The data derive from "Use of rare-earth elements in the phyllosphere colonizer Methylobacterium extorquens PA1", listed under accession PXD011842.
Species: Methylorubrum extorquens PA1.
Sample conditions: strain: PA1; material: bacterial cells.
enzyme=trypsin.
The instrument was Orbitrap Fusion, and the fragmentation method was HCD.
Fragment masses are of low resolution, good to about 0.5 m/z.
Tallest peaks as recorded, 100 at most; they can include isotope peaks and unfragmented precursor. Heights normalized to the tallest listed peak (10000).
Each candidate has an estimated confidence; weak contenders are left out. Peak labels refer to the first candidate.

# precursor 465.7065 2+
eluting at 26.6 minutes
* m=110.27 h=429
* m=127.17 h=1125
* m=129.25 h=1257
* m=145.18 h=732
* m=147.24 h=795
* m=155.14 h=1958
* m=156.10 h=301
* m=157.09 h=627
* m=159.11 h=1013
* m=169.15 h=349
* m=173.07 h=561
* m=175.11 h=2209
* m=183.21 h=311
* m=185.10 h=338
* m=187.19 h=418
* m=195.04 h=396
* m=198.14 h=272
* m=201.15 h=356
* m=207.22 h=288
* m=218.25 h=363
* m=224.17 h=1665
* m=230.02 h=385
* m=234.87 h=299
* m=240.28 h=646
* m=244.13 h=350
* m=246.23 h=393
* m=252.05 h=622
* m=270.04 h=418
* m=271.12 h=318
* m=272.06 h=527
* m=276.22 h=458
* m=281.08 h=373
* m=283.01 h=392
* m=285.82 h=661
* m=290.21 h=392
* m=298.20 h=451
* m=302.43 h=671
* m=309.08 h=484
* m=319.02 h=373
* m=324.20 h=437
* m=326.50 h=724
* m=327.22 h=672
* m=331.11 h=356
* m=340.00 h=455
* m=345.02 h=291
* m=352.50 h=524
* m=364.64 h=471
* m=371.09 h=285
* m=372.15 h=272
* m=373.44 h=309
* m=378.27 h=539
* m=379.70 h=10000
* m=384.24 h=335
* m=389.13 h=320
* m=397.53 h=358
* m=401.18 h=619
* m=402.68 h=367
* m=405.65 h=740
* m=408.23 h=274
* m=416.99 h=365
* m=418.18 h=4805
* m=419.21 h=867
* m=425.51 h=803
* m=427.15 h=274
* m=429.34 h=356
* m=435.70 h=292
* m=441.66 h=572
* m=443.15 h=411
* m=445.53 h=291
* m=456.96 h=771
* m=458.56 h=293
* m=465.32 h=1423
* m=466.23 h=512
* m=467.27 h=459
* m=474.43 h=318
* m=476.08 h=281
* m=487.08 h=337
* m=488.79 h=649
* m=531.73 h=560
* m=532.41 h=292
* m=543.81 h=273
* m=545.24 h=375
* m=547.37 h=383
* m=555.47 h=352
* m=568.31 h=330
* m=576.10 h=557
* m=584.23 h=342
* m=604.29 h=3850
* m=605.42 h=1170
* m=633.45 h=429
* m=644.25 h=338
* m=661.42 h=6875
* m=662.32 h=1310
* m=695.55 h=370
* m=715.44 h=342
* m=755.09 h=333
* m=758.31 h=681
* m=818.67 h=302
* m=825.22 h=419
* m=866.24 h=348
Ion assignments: 175.11 [y1], 290.21 [y2], 418.18 [y3], 604.29 [y4], 661.42 [y5], 379.70 [y6²⁺], 173.07 [b2], 270.04 [b3], 327.22 [b4], 157.09 [y1-H2O], 401.18 [y3-NH3], 644.25 [y5-NH3], 155.14 [b2-H2O], 252.05 [b3-H2O], 309.08 [b4-H2O], 159.11 [imm. W], 419.21 [y3 M+1], 605.42 [y4 M+1], 662.32 [y5 M+1]
Putative peptide: DGPGWQDR
Certainty: secure, 99%
Modified residues: none; Molecular formula: C39H55N13O14; Monoisotopic mass: 929.3991 Da; Cleavages seen: 6 of 7; Observed mass: 929.398 Da; Order not shown by the fragments: D1-G2